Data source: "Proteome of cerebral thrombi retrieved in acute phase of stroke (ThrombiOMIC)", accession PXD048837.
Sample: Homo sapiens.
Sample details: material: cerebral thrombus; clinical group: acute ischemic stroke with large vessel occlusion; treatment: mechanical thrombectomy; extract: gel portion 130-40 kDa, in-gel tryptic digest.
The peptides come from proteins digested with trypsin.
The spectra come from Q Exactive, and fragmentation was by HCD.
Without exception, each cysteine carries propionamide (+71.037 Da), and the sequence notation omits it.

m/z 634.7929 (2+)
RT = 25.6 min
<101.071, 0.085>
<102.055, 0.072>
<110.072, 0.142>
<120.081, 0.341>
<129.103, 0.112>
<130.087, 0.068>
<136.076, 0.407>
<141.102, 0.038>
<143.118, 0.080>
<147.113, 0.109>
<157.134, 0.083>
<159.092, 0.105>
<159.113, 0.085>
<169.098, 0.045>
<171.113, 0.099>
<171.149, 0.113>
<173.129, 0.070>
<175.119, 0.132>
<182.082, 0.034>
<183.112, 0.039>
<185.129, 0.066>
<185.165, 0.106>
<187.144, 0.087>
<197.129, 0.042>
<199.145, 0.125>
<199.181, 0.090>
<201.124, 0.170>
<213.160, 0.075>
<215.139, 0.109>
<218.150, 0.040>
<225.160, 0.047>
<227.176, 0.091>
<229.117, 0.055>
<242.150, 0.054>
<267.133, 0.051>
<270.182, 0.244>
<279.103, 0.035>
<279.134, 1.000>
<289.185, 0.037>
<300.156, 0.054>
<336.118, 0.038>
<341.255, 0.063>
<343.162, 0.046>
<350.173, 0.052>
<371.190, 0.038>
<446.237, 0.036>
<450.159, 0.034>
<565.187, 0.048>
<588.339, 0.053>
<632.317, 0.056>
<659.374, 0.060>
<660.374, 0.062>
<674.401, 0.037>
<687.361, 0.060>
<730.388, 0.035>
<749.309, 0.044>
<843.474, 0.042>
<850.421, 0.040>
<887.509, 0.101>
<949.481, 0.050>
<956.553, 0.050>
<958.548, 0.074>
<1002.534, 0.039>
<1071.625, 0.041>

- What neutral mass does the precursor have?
  From (m/z − 1.00728) × 2 we get 1267.571 Da.

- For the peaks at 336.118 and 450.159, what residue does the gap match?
  The match is asparagine (N): gap 114.041, residue mass 114.043.

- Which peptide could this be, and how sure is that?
  #1 DGYNDIAVAAPY - 99%

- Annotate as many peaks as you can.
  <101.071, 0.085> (n/a)
<102.055, 0.072> (n/a)
<110.072, 0.142> (n/a)
<120.081, 0.341> (n/a)
<129.103, 0.112> (n/a)
<130.087, 0.068> (n/a)
<136.076, 0.407> (immonium Y)
<141.102, 0.038> (n/a)
<143.118, 0.080> (n/a)
<147.113, 0.109> (n/a)
<157.134, 0.083> (n/a)
<159.092, 0.105> (n/a)
<159.113, 0.085> (n/a)
<169.098, 0.045> (n/a)
<171.113, 0.099> (n/a)
<171.149, 0.113> (n/a)
<173.129, 0.070> (n/a)
<175.119, 0.132> (n/a)
<182.082, 0.034> (y1)
<183.112, 0.039> (n/a)
<185.129, 0.066> (n/a)
<185.165, 0.106> (n/a)
<187.144, 0.087> (n/a)
<197.129, 0.042> (n/a)
<199.145, 0.125> (n/a)
<199.181, 0.090> (n/a)
<201.124, 0.170> (n/a)
<213.160, 0.075> (n/a)
<215.139, 0.109> (n/a)
<218.150, 0.040> (n/a)
<225.160, 0.047> (n/a)
<227.176, 0.091> (n/a)
<229.117, 0.055> (n/a)
<242.150, 0.054> (AVA internal)
<267.133, 0.051> (n/a)
<270.182, 0.244> (n/a)
<279.103, 0.035> (n/a)
<279.134, 1.000> (y2)
<289.185, 0.037> (n/a)
<300.156, 0.054> (DIA internal)
<336.118, 0.038> (b3)
<341.255, 0.063> (n/a)
<343.162, 0.046> (NDI internal)
<350.173, 0.052> (y3)
<371.190, 0.038> (n/a)
<446.237, 0.036> (n/a)
<450.159, 0.034> (b4)
<565.187, 0.048> (b5)
<588.339, 0.053> (n/a)
<632.317, 0.056> (n/a)
<659.374, 0.060> (n/a)
<660.374, 0.062> (n/a)
<674.401, 0.037> (n/a)
<687.361, 0.060> (n/a)
<730.388, 0.035> (n/a)
<749.309, 0.044> (b7)
<843.474, 0.042> (n/a)
<850.421, 0.040> (n/a)
<887.509, 0.101> (n/a)
<949.481, 0.050> (n/a)
<956.553, 0.050> (n/a)
<958.548, 0.074> (n/a)
<1002.534, 0.039> (n/a)
<1071.625, 0.041> (n/a)

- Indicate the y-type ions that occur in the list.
  y1, y2 and y3.

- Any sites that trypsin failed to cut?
  Zero.